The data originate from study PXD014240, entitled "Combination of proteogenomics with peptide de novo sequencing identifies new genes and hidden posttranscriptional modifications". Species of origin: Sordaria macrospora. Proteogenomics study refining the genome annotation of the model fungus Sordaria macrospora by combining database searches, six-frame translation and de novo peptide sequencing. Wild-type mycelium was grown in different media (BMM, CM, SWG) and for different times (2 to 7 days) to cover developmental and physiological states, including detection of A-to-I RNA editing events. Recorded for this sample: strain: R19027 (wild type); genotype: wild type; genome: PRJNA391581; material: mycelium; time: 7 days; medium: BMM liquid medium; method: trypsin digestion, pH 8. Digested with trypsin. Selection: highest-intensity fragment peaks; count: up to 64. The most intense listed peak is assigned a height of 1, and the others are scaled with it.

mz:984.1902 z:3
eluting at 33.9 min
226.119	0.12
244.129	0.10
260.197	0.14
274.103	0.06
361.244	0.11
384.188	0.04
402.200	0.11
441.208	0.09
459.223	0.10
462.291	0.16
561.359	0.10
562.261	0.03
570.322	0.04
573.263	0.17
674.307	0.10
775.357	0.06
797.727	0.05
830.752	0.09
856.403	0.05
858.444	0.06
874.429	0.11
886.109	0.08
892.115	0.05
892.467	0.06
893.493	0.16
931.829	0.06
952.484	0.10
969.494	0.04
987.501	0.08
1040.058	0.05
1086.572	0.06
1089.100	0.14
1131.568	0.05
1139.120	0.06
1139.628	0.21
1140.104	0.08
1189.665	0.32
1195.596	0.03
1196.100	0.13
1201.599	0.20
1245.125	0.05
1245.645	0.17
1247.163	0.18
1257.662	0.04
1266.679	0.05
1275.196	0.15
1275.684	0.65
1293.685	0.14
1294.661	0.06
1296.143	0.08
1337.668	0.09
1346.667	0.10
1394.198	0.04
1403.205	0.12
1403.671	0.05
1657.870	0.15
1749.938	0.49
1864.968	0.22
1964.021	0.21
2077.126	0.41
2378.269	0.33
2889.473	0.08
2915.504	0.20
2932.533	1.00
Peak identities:
1749.938	y16
2077.126	y19
2378.269	y22
1189.665	y22++
1864.968	y17
1964.021	y18
1201.599	b12
573.263	b6
462.291	y4
1657.870	b16
1275.196	y24++
1293.685	y12
260.197	y2
874.429	b9
402.200	b4
361.244	y3
561.359	y5
674.307	b7
244.129	internal DK
459.223	b5
1337.668	b26-NH3++
441.208	b5-H2O
987.501	b10
1086.572	b11
274.103	b3
1139.120	y21++
775.357	b8
856.403	b9-H2O
1266.679	y24-NH3++
1245.125	b24++
384.188	b4-H2O
969.494	b10-H2O
1394.198	b27-NH3++
1195.596	b23++
Sequences that fit:
1. TGDKGNTTVLVDKTARPGSQAYEVTTIK - confident
Mods: none | Calculated mass: 2949.5407 Da | Backbone bonds with an ion: 15 of 27 | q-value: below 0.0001 | From protein: Dipeptidyl-peptidase V (SMACR_04565, A0A8S9A5Q7) | Protein's organism: Sordaria macrospora | Precursor neutral mass: 2949.549 Da | Order not shown by the fragments: T1-D3, K13-R16, P17-E23, I27-K28